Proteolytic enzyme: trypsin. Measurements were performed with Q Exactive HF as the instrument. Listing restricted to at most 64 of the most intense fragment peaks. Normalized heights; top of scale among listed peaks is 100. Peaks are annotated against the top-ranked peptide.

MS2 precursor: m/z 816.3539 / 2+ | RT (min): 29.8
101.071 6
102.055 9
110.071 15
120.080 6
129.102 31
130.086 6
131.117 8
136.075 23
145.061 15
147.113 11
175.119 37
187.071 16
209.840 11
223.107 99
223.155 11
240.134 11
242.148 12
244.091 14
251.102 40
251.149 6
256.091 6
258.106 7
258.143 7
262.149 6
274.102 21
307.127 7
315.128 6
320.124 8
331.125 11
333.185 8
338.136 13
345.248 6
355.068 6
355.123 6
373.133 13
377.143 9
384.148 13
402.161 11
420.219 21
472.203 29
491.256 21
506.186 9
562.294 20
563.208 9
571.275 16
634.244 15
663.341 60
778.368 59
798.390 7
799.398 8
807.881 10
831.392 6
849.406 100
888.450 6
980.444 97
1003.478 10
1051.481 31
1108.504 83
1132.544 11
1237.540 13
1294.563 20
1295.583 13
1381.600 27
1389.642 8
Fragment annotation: 849.406 -> y9, 223.107 -> a2, 980.444 -> y10, 1108.504 -> y12, 663.341 -> y7, 778.368 -> y8, 251.102 -> b2, 175.119 -> y1, 1051.481 -> y11, 1381.600 -> y15, 136.075 -> imm(Y), 491.256 -> y5, 274.102 -> internal-SGE, 420.219 -> y4, 1294.563 -> y14, 562.294 -> y6, 187.071 -> internal-GE, 634.244 -> b7-H2O, 145.061 -> internal-SG, 244.091 -> internal-GEG, 1237.540 -> y13, 338.136 -> b3, 331.125 -> internal-SGEG, 377.143 -> b4-H2O, 102.055 -> imm(E), 563.208 -> b6-H2O, 506.186 -> b5-H2O, 320.124 -> b3-H2O, 333.185 -> y3, 258.106 -> internal-EGA, 262.149 -> y2, 256.091 -> internal-SGE-H2O, 315.128 -> internal-GEGA, 831.392 -> y9-H2O
Call: SYSGEGAMADTAASASR
Match confidence: 0.99
PTMs: none
Elemental formula: C64H102N20O28S
Calculated monoisotopic mass: 1630.6893 Da
Precursor mass error: +2.4 ppm
Explained intensity: 74%
Bond coverage: 15 of 16
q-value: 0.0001
Measured neutral mass: 1630.693 Da